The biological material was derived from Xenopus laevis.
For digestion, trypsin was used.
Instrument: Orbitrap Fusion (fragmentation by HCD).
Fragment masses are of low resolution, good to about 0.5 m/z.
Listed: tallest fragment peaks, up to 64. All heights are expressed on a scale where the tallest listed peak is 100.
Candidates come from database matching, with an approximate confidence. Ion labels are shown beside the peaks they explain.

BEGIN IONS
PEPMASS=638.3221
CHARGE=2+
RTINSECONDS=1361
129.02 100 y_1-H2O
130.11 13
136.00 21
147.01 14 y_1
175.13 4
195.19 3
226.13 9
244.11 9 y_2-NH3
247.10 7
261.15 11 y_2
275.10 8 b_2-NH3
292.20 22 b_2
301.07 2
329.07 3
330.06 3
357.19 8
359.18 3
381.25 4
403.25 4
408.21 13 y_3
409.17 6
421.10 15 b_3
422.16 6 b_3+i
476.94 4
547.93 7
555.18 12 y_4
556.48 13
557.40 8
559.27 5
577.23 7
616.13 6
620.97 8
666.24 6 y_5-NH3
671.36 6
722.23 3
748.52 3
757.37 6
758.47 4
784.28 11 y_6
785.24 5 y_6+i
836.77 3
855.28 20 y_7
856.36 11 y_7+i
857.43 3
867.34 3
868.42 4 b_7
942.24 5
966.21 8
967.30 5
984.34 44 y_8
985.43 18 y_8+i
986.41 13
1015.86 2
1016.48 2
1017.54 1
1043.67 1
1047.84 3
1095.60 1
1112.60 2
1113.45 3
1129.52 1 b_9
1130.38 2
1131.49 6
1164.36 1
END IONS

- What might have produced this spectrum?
  1. YKEATQFFNK: secure, 99%

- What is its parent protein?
  Stress-induced-phosphoprotein 1 (XELAEV_18024227mg, A0A974CXC8), residues 317 to 326 (other genes whose proteins hold it: 1).

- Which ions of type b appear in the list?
  b2, b3, b7 and b9.

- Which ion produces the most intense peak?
  m/z 129.02 = y_1-H2O; the last residue (K), charge 1+ after loss of water.

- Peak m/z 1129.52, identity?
  The peak at m/z 1129.52 is b_9: the first 9 residues (YKEATQFFN), charge 1+.